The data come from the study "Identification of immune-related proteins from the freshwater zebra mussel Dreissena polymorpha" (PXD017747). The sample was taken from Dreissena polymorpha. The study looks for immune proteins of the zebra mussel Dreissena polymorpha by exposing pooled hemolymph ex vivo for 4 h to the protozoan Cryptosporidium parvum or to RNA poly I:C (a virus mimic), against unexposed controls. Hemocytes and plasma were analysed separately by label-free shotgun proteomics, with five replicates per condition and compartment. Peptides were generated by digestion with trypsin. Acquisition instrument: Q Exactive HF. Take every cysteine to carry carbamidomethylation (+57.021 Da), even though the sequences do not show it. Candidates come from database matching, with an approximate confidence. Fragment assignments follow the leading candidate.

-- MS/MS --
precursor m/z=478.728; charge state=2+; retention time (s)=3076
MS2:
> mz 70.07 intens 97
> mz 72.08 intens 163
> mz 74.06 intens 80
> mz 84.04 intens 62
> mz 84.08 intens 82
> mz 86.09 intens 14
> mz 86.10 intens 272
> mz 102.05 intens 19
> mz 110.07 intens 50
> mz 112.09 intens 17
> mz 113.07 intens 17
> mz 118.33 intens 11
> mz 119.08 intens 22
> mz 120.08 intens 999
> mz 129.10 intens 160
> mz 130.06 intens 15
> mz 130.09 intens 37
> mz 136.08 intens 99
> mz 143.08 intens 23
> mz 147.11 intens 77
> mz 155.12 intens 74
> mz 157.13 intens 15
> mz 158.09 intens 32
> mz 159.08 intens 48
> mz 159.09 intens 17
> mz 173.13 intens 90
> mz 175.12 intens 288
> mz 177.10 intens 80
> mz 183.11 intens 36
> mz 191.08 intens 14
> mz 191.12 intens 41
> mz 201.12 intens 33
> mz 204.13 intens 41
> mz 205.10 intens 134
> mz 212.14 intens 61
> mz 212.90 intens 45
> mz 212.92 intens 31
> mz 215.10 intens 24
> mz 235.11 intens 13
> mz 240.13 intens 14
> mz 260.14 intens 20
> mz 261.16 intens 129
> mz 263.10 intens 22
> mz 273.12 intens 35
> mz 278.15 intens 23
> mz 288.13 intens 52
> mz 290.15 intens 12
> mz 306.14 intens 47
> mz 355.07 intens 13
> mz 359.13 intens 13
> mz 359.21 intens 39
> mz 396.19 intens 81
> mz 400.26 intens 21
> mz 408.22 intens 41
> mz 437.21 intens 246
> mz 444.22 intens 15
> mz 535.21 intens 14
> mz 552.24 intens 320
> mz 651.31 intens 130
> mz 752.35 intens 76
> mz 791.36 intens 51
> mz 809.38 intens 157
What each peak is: y1 +R (175.12); y2 +D (290.15); y3 +F (437.21); y4 +D (552.24); y5 +V (651.31); y6 +T (752.35); y7 +G (809.38); b2 +FG (205.10); b3 +T (306.14); y1-NH3 (158.09); y2-NH3 (273.12); y4-NH3 (535.21); y7-H2O (791.36); y7-H2O 2+ (396.19); b3-H2O (288.13); a2 (177.10); a3 (278.15); internal GT (159.08); internal TV-CO (173.13); internal TV-H2O (183.11); internal TV (201.12); internal VD (215.10); internal DF-CO (235.11); internal DF (263.10); Imm-V (72.08); Imm-T (74.06); Imm-R-NH3 (112.09); Imm-F (120.08)
ID: FGTVDFDR (prob. 0.99)
Formula: C43H61N11O14; Monoisotopic mass: 955.4399 Da; Intensity explained: 66%; Cleavages seen: 7 of 7; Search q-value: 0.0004; Source protein: Fibrinogen C-terminal domain-containing protein (DPMN_003183, A0A9D4MND7); Taxon: Dreissena polymorpha; Residues whose order the peaks leave open: none